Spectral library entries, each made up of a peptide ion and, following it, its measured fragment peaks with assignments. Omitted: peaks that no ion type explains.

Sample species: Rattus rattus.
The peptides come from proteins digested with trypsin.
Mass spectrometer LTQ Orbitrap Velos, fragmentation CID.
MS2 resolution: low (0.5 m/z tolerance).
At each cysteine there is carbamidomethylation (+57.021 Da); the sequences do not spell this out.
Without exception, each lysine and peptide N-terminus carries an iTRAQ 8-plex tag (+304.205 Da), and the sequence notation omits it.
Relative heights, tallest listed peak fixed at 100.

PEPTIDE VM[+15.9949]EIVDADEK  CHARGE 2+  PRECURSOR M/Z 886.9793
{404.37, 52} [b1] {451.37, 32} [y1] {551.27, 9} [b2] {562.40, 31} [y2-18] {580.40, 82} [y2] {581.41, 14} [y2 isotope] {680.45, 28} [b3] {695.46, 14} [y3] {765.66, 16} [a4] {766.56, 100} [y4]
{767.53, 21} [y4 isotope] {793.55, 26} [b4] {794.55, 9} [b4 isotope] {892.54, 16} [b5] {980.59, 39} [y6] {981.57, 12} [y6 isotope] {1007.61, 69} [b6] {1008.61, 32} [b6 isotope] {1078.65, 13} [b7] {1079.67, 8} [b7 isotope]
{1093.64, 23} [y7] {1094.66, 11} [y7 isotope] {1193.63, 61} [b8] {1194.63, 33} [b8 isotope] {1222.68, 17} [y8] {1305.66, 49} [b9-17] {1306.65, 26} [b9-17 isotope] {1322.63, 20} [b9] {1323.63, 10} [b9 isotope] {1369.68, 24} [y9]
{1370.70, 15} [y9 isotope]
How sure: 0.99

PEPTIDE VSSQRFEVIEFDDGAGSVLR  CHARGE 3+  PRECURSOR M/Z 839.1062
{376.38, 5} [a1] {404.31, 22} [b1] {531.39, 10} [y5] {570.00, 39} [b7^2+] {619.29, 22} [b8^2+] {642.46, 6} [y7-17] {659.47, 100} [y7] {660.47, 32} [y7 isotope] {676.14, 23} [b9^2+] {740.41, 32} [b10^2+]
{774.50, 59} [y8] {775.51, 19} [y8 isotope] {813.96, 8} [b11^2+] {845.59, 5} [b5-17] {871.77, 35} [b12^2+] {889.55, 19} [y9] {890.57, 7} [y9 isotope] {929.28, 53} [b13^2+] {957.72, 9} [b14^2+] {1013.39, 10} [y18^2+]
{1021.84, 5} [b16^2+] {1036.58, 35} [y10] {1037.59, 18} [y10 isotope] {1056.80, 78} [y19^2+] {1138.67, 5} [b7] {1147.57, 10} [y11-18] {1148.42, 8} [y11-18 isotope] {1165.58, 20} [y11] {1166.62, 12} [y11 isotope] {1237.73, 7} [b8]
{1278.69, 11} [y12] {1279.64, 6} [y12 isotope] {1377.71, 6} [y13]
How sure: 0.99

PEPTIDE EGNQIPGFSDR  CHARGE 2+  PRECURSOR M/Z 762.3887
{377.29, 3} [y3] {434.34, 20} [b1] {491.31, 5} [b2] {581.28, 5} [y5] {605.37, 10} [b3] {606.38, 3} [b3 isotope] {660.41, 6} [y6-18] {661.38, 8} [y6-17] {662.40, 2} [y6-17 isotope] {678.39, 100} [y6]
{679.37, 27} [y6 isotope] {705.49, 5} [a4] {715.52, 3} [b4-18] {716.45, 3} [b4-17] {733.45, 49} [b4] {734.48, 12} [b4 isotope] {791.50, 11} [y7] {792.49, 4} [y7 isotope] {818.56, 13} [a5] {828.55, 4} [b5-18]
{829.54, 5} [b5-17] {846.56, 57} [b5] {847.53, 17} [b5 isotope] {902.54, 4} [y8-17] {919.53, 5} [y8] {1033.54, 6} [y9] {1034.56, 3} [y9 isotope] {1073.55, 3} [y10-17] {1090.57, 36} [y10] {1091.57, 18} [y10 isotope]
{1349.64, 10} [b10] {1350.67, 8} [b10 isotope]
How sure: 0.99

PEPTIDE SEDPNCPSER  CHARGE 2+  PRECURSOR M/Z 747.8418
{374.24, 3} [y3-17] {392.30, 2} [b1] {471.30, 2} [y4-17] {488.27, 4} [y4] {489.33, 1} [y4 isotope] {521.25, 6} [b2] {618.35, 6} [b3-18] {636.35, 67} [b3] {637.31, 10} [b3 isotope] {648.29, 2} [y5]
{842.45, 5} [y7-17] {859.44, 100} [y7] {860.45, 33} [y7 isotope] {974.49, 6} [y8] {975.55, 4} [y8 isotope] {1007.47, 3} [b6] {1008.52, 1} [b6 isotope] {1103.47, 2} [y9]
How sure: 0.99